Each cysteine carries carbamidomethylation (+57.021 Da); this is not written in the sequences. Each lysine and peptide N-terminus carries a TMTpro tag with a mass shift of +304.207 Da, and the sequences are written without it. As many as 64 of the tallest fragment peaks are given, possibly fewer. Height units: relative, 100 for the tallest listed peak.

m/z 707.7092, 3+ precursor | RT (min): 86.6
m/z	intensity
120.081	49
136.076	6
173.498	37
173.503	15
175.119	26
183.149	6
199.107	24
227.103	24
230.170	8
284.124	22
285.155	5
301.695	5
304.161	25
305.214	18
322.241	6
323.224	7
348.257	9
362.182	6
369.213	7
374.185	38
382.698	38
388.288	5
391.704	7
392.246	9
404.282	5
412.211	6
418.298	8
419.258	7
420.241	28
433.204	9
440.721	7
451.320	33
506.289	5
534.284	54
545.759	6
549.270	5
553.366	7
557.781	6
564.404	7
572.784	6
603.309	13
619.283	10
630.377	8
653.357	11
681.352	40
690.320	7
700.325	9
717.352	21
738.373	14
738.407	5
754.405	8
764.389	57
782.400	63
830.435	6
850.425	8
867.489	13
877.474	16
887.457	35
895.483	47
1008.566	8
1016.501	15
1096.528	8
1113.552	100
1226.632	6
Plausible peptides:
  DNFTLIPEGINGIEER | 99%
Modifications: only the fixed ones
Chemical formula: C87[13C]7H150N22[15N]2O31
Monoisotopic mass: 2120.1074 Da
Share of listed intensity explained: 68%
Backbone bonds with an ion: 14 of 15
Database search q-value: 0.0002
From protein: Dihydropyrimidinase-related protein 4 (Dpysl4, Q62951)
Taxon: Rattus norvegicus
Residues whose order the peaks leave open: G12-I13
Fragment assignments: y10 = 1113.552, b4 = 782.400, b4-H2O = 764.389, b2 = 534.284, imm. F = 120.081, b5 = 895.483, b3 = 681.352, y8 = 887.457, b1 = 420.241, y1 = 175.119, y2 = 304.161, internal PE = 227.103, internal PE-CO = 199.107, internal PEG = 284.124, y6 = 717.352, cleaved tag = 305.214, b5-H2O = 877.474, y9 = 1016.501, y5 = 603.309, a5 = 867.489, a3 = 653.357, y6-NH3 = 700.325, a1 = 392.246, y3 = 433.204, a4 = 754.405, b6 = 1008.566, y10-NH3 = 1096.528, y11 = 1226.632, y7 = 830.435, internal GIN = 285.155, a2 = 506.289

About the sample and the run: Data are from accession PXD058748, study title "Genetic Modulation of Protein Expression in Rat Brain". Source species: Rattus norvegicus. Sample details: material: whole brain. Digest: trypsin. The measurements used Orbitrap Fusion as the mass spectrometer and HCD for fragmentation.